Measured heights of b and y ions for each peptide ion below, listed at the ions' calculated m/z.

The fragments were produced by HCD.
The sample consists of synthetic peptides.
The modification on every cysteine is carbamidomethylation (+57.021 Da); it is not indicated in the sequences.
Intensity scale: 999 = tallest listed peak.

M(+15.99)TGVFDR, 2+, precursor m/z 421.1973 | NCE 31
175.119 459 y(1)
249.090 187 b(2)
268.645 34 y(4)(2+)
290.146 171 y(2)
297.156 7 y(5)(2+)
306.112 25 b(3)
437.214 999 y(3)
536.283 261 y(4)
593.304 993 y(5)
694.352 263 y(6)

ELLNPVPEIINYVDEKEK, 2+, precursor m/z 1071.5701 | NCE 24
243.134 128 b(2)
356.218 130 b(3)
404.250 48 y(3)
470.261 281 b(4)
533.293 90 y(4)
567.314 100 b(5)
648.320 40 y(5)
666.382 419 b(6)
738.883 98 y(12)(2+)
836.943 424 y(14)(2+)
893.965 344 y(15)(2+)
910.452 51 y(7)
950.507 111 y(16)(2+)
1007.049 61 y(17)(2+)
1137.579 51 y(9)
1250.663 50 y(10)
1476.758 999 y(12)
1672.879 350 y(14)

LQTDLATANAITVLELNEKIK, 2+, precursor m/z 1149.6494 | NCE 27
242.150 359 b(2)
458.225 318 b(4)
571.309 232 b(5)
631.377 284 y(5)
642.346 197 b(6)
743.393 162 b(7)
744.461 207 y(6)
814.430 170 b(8)
873.504 241 y(7)
921.041 224 y(17)(2+)
978.554 240 y(18)(2+)
986.588 493 y(8)
1029.078 600 y(19)(2+)
1085.656 202 y(9)
1186.704 862 y(10)
1299.788 630 y(11)
1484.868 999 y(13)
1555.905 624 y(14)
1656.953 948 y(15)
1727.990 731 y(16)
1841.074 161 y(17)

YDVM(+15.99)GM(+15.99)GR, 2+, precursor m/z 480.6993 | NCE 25
175.119 15 y(1)
232.140 90 y(2)
279.098 822 b(2)
292.120 65 y(5)(2+)
341.654 999 y(6)(2+)
378.166 270 b(3)
379.176 71 y(3)
399.168 78 y(7)(2+)
436.197 735 y(4)
525.201 165 b(4)
582.223 8 b(5)
583.233 862 y(5)
682.301 676 y(6)
729.258 10 b(6)
797.328 494 y(7)

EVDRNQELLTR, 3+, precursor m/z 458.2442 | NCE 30
175.119 227 y(1)
195.129 26 y(3)(2+)
229.118 19 b(2)
251.671 54 y(4)(2+)
276.167 400 y(2)
389.251 924 y(3)
500.246 17 b(4)
502.335 999 y(4)
515.294 132 y(8)(2+)
572.807 725 y(9)(2+)
614.289 115 b(5)
622.341 115 y(10)(2+)
631.377 310 y(5)
759.436 19 y(6)
871.390 68 b(7)

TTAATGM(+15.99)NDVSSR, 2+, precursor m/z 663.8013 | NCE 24
175.119 46 y(1)
203.103 350 b(2)
262.151 98 y(2)
274.140 406 b(3)
339.164 10 y(6)(2+)
345.177 449 b(4)
349.183 399 y(3)
412.682 14 y(7)(2+)
441.193 24 y(8)(2+)
446.225 190 b(5)
448.251 137 y(4)
491.717 302 y(9)(2+)
503.246 38 b(6)
527.235 308 y(10)(2+)
562.754 931 y(11)(2+)
613.278 149 y(12)(2+)
650.281 38 b(7)
677.321 216 y(6)
764.324 16 b(8)
824.357 182 y(7)
879.351 41 b(9)
881.378 968 y(8)
978.420 64 b(10)
982.426 999 y(9)
1053.463 451 y(10)
1065.452 13 b(11)
1124.500 376 y(11)
1152.484 5 b(12)
1225.548 6 y(12)